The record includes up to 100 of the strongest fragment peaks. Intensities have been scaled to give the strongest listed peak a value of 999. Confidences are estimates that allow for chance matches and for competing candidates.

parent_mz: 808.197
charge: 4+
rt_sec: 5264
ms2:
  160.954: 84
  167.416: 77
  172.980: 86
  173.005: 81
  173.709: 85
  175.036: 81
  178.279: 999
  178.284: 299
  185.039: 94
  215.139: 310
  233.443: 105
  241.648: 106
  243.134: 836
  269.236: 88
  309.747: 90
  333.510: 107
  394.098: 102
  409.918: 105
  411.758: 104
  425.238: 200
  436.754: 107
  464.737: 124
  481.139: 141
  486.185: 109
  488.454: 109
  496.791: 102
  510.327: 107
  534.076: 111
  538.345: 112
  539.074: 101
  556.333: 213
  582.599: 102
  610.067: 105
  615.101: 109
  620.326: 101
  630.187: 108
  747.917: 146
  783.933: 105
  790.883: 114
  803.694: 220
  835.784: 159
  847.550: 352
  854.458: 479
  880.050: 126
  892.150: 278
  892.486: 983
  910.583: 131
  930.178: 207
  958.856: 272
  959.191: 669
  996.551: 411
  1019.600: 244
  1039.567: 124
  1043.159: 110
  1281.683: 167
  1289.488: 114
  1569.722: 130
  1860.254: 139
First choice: IELSIIGAETELDRTVIDEIGDPLVHLIR, good
Modified residues: none
Theoretical neutral mass: 3228.7606 Da
Matched intensity: 41%
Protein match: Chemotaxis protein CheA (cheA, P29072)
Position in protein: 379-407
Organism: Bacillus subtilis
Precursor neutral mass: 3228.759 Da
Residues the ladder does not order: S4-I5, G7-I20, G21-D22, P23-V25, H26-R29
Fragment matches: a2 (215.139); b2 (243.134); b4-H2O (425.238); y4 (538.345); b5 (556.333); parent-H2O++++ (803.694); y7 (847.550); y23+++ (854.458); y24+++ (892.150); y26+++ (958.856); y26+++ isotope (959.191); y27+++ (996.551); y9 (1019.600); y28+++ (1039.567)

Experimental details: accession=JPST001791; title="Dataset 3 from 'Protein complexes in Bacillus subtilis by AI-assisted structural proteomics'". Organism of origin: Bacillus subtilis subsp. subtilis str. 168. Cells crosslinked in suspension with DSSO, lysed; soluble proteome fractionated by protein SEC into pools; tryptic digestion; crosslinked peptides enriched by SCX and separated by peptide SEC; Orbitrap Fusion Lumos or Q Exactive HF LC-MS/MS. The sample: strain: 168; material: cells, soluble proteome; treatment: in-cell crosslinking with DSSO; extract: crosslinked peptides enriched by cation exchange and size exclusion chromatography. Protein cleavage by trypsin. The instrument was Orbitrap Fusion Lumos.